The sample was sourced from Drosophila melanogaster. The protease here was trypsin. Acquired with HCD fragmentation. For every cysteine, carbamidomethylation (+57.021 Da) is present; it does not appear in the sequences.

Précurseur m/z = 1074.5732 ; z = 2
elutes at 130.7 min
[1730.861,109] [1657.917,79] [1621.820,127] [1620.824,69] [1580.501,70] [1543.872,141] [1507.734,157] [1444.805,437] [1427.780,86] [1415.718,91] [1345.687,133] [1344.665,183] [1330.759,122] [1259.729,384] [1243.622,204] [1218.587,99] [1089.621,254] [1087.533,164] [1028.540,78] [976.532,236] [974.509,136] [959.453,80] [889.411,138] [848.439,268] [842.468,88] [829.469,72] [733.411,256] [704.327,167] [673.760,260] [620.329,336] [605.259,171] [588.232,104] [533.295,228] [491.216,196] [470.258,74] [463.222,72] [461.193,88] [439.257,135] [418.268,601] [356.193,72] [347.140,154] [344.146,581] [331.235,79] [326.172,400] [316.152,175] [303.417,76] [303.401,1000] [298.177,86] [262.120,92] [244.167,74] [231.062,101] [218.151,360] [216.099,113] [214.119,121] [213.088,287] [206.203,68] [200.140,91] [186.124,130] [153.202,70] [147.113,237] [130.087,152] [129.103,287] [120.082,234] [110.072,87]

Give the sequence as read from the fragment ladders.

From precursor m/z 1074.5732 and charge 2+, the neutral mass comes to 2147.132 Da.

y-ion ladder, read starting at the C-terminus, from H2O plus a proton (19.018):
y1 147.113: +128.095 = K
y2 218.151: +71.038 = A
y3 331.235: +113.084 = L/I
y4 418.268: +87.033 = S
y5 533.295: +115.027 = perhaps D
y6 620.329: +87.034 = S
y7 733.411: +113.082 = L/I
y8 848.439: +115.028 = D
y9 976.532: +128.093 = K
y10 1089.621: +113.089 = L/I
y12 1259.729: +170.108 = tentatively A + V, or G + L/I, order unknown
y13 1330.759: +71.030 = A
y14 1444.805: +114.046 = N
y15 1543.872: +99.067 = V
y16 1657.917: +114.045 = N
Mass difference, last y ion to MH+: 490.22 = a stretch that the mass alone does not identify

b-ion series, N-terminus onward, starting at 1.007 (a proton):
b2 231.062: +230.055 = perhaps D + D
b3 344.146: +113.084 = L/I
b4 491.216: +147.070 = F
b5 605.259: +114.043 = N
b6 704.327: +99.068 = V
b8 889.411: +185.084 = tentatively A + N, or G + Q, order unknown
b(n) 1415.718: +526.307 = a stretch that the mass alone does not identify
b(n) 1730.861: +315.143 = a stretch that the mass alone does not identify

What the steps support is [230.055]LFNVNA[170.108]LKDLS[115.027]SLAK; they leave the rest open. Mass does not tell L from I, so L stands for either.

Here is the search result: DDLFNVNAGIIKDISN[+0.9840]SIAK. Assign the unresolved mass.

230.055 Da is DD, whose residues add up to 230.054.
170.108 Da is GI, whose residues add up to 170.106.
115.027 Da is N[+0.9840], whose residues add up to 115.027.
The peptide's calculated mass is 2147.111 Da.

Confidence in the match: secure, 99%
Annotation:
- 147.113: y1
- 218.151: y2
- 331.235: y3
- 418.268: y4
- 533.295: y5
- 620.329: y6
- 733.411: y7
- 848.439: y8
- 976.532: y9
- 1089.621: y10
- 1259.729: y12
- 1330.759: y13
- 1444.805: y14
- 1543.872: y15
- 1657.917: y16
- 829.469: y16^2
- 231.062: b2
- 344.146: b3
- 491.216: b4
- 605.259: b5
- 704.327: b6
- 889.411: b8
- 1415.718: b13
- 1730.861: b16
- 129.103: y1-18
- 130.087: y1-17
- 200.140: y2-18
- 1427.780: y14-17
- 588.232: b5-17
- 316.152: a3
- 463.222: a4
- 186.124: internal NV-28
- 214.119: internal NV
- 262.120: internal FN
- 356.193: internal NAGI
- 120.082: imm(F)